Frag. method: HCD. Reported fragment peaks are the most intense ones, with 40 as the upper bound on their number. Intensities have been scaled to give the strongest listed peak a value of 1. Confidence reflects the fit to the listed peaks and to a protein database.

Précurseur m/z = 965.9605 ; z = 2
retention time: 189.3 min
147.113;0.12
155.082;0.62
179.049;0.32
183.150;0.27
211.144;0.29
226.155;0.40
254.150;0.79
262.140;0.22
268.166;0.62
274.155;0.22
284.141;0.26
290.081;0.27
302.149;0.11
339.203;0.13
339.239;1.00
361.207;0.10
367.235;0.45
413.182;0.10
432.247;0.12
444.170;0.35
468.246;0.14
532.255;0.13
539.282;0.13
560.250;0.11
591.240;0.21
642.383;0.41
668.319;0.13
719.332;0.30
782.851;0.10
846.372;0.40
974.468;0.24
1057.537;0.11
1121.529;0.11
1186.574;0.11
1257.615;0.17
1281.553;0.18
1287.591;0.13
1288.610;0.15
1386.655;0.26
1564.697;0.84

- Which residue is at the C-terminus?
  Cysteine, written C.

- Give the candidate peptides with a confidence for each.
  IPGVPWC(cam)FKPLQEAEC(cam) (0.99)

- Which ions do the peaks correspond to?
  {"y1 +C(cam)": 179.049, "y7": 846.372, "y8 +K": 974.468, "y9 +F": 1121.529, "y10 +C(cam)": 1281.553, "y12 +PW": 1564.697, "y12(2+)": 782.851, "b2 +IP": 211.144, "b3 +G": 268.166, "b4 +V": 367.235, "y2-H2O": 290.081, "a2": 183.150, "a4": 339.239, "int. PGV": 254.150, "int. PLQ": 339.203, "int. PWC(cam)": 444.170, "int. PLQE": 468.246, "int. PLQEA": 539.282, "int. PWC(cam)F": 591.240, "int. PWC(cam)FK": 719.332}

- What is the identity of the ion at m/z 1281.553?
  m/z 1281.553 corresponds to y10, i.e. the last 10 residues (CFKPLQEAEC), charge 1+.